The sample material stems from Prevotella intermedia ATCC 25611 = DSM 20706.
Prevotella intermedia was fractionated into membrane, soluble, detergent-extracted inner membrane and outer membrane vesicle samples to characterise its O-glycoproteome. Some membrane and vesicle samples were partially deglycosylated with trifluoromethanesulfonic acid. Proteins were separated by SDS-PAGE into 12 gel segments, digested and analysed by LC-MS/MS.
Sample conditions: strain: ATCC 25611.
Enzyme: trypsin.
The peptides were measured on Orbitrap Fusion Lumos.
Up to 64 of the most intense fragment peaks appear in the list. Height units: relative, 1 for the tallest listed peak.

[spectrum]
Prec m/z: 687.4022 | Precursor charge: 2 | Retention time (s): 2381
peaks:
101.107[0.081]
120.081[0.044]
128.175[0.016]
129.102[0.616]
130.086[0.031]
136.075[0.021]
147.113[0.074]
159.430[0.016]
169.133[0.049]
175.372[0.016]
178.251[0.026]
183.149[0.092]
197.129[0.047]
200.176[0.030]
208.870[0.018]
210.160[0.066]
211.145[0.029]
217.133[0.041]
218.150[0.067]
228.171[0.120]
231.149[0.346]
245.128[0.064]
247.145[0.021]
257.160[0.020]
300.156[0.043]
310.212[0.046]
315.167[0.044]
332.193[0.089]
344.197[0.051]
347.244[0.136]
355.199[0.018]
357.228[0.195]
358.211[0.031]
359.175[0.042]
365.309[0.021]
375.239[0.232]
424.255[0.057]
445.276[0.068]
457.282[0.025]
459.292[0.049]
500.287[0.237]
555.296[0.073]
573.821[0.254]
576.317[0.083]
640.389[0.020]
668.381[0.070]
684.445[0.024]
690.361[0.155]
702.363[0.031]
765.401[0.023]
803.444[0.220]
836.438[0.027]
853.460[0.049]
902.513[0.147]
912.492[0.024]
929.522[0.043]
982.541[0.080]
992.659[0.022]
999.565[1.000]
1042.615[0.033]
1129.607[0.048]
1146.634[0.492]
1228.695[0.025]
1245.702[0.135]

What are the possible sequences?
KVFPVLNMLNAK (confidence 99%)

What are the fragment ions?
a1 = 101.107, imm(F) = 120.081, y1-H2O = 129.102, y1-NH3 = 130.086, y1 = 147.113, int(PV-CO) = 169.133, int(PV) = 197.129, a2 = 200.176, b2-H2O = 210.160, b2-NH3 = 211.145, int(FP-CO) = 217.133, y2 = 218.150, b2 = 228.171, int(FP) = 245.128, int(VF) = 247.145, int(PVL) = 310.212, y3-NH3 = 315.167, y3 = 332.193, int(VFP) = 344.197, a3 = 347.244, b3-H2O = 357.228, b3-NH3 = 358.211, int(LNM) = 359.175, b3 = 375.239, int(PVLN) = 424.255, y4 = 445.276, int(FPVL) = 457.282, y9++ = 500.287, int(PVLNM) = 555.296, y10++ = 573.821, y5 = 576.317, int(PVLNML) = 668.381, b6 = 684.445, y6 = 690.361, y7 = 803.444, y8 = 902.513, b8 = 929.522, y9-NH3 = 982.541, y9 = 999.565, b9 = 1042.615, y10-NH3 = 1129.607, y10 = 1146.634, y11 = 1245.702